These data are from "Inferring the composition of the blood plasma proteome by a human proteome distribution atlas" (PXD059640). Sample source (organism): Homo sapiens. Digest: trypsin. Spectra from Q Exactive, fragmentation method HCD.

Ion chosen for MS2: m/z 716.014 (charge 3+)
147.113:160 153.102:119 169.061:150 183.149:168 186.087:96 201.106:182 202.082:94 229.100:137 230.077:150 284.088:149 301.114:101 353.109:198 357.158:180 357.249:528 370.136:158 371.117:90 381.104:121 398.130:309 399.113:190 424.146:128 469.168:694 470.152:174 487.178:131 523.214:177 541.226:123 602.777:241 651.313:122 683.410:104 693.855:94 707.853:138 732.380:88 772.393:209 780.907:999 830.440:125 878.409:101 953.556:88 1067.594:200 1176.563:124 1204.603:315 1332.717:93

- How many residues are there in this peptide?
  It contains 19 residues.

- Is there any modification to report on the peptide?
  No reportable modification.

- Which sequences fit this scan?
  1. EGDNAVPMQHNNRPTQPLK, 0.90

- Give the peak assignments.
  - 147.113: y1
- 169.061: b2-H2O
- 186.087: NA internal
- 201.106: PM-CO internal
- 202.082: DN-CO internal
- 229.100: PM internal
- 230.077: DN internal
- 284.088: b3-H2O
- 301.114: DNA internal
- 357.158: PMQ internal
- 357.249: y3
- 398.130: b4-H2O
- 399.113: b4-NH3
- 469.168: b5-H2O
- 470.152: b5-NH3
- 487.178: b5
- 683.410: y6
- 732.380: y12²⁺
- 772.393: y13-NH3²⁺
- 780.907: y13²⁺
- 830.440: y14²⁺
- 953.556: y8
- 1067.594: y9
- 1332.717: y11

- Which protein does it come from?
  Carbonic anhydrase 1 (CA1, P00915), residues 235 to 253.

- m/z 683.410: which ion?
  Assignment for m/z 683.410: y6, i.e. the last 6 residues (PTQPLK), charge 1+.